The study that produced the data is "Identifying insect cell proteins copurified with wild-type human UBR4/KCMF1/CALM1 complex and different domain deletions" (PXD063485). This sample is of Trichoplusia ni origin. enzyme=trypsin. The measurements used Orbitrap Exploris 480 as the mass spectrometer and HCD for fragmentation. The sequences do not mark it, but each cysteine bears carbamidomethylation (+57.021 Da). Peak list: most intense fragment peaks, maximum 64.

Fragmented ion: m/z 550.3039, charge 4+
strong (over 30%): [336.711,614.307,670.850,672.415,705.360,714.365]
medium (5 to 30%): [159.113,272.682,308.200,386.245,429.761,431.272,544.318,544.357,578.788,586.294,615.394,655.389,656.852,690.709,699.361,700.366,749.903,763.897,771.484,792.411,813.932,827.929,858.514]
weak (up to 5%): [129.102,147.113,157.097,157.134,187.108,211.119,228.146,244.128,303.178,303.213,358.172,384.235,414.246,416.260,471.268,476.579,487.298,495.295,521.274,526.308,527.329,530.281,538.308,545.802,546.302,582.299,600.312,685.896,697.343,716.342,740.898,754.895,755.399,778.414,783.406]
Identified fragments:
672.415: y6
714.365: b14++
705.360: b14-H2O++
614.307: b12++
670.850: b13++
336.711: y6++
792.411: b16++
544.357: y4
578.788: b11++
431.272: y3
615.394: y5
586.294: b6
827.929: b17++
308.200: y5++
858.514: y8
771.484: y7
272.682: y4++
159.113: int VS-CO
763.897: b15++
655.389: y6-NH3
386.245: y7++
429.761: y8++
476.579: b14+++
685.896: y13++
303.213: y2
147.113: y1
129.102: y1-H2O
187.108: int VS
755.399: b15-H2O++ iso1
783.406: b16-H2O++
211.119: b2-NH3
545.802: precursor-H2O++++
358.172: b7++
521.274: b10++
414.246: y3-NH3
527.329: y4-NH3
157.097: int GV
495.295: y14+++
244.128: int GVS
538.308: y15+++
384.235: b4
228.146: b2
754.895: b15-H2O++
471.268: b5
Rank 1: ARGVSDELGRDAISVGALQRK
Assignment confidence: almost certain
Formula: C91H160N32O31
From protein: Spectrin beta chain (LOC113495669, A0A7E5VQ84)
Precursor neutral mass: 2197.186 Da